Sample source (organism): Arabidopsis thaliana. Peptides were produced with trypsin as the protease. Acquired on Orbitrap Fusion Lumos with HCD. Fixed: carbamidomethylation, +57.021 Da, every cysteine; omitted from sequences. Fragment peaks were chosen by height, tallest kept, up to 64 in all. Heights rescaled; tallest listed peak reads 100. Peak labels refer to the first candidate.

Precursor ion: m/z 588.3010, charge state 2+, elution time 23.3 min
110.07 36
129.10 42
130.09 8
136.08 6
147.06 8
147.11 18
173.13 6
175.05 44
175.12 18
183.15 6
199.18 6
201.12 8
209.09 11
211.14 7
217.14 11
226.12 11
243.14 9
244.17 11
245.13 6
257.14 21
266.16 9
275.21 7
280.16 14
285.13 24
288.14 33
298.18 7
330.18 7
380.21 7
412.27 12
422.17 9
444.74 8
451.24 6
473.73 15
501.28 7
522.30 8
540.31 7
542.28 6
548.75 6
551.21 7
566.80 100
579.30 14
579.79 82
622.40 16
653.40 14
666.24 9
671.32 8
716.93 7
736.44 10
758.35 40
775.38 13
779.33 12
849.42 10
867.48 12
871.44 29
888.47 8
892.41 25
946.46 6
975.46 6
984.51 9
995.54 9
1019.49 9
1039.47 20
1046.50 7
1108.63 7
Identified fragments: precursor-NH3²⁺ = 579.79, b1 = 175.05, y6-NH3 = 758.35, b2 = 288.14, y7-NH3 = 871.44, y1 = 175.12, precursor-H2O²⁺ = 579.30, y4²⁺ = 280.16, y6 = 775.38, y8-NH3 = 984.51, y7²⁺ = 444.74, y5-NH3 = 671.32, y7 = 888.47, a1 = 147.06, y8²⁺ = 501.28, y4-NH3 = 542.28
Possible identities:
  (+43.01)-MIISENNRR, probability 90%
Modifications: carbamylation on the N-terminus | Chemical formula: C46H82N18O16S | Theoretical neutral mass: 1174.5877 Da | Mass error: -0.2 ppm | Bond coverage: 5 of 8 | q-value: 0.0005 | Residues the ladder does not order: S4-E5, N6-R8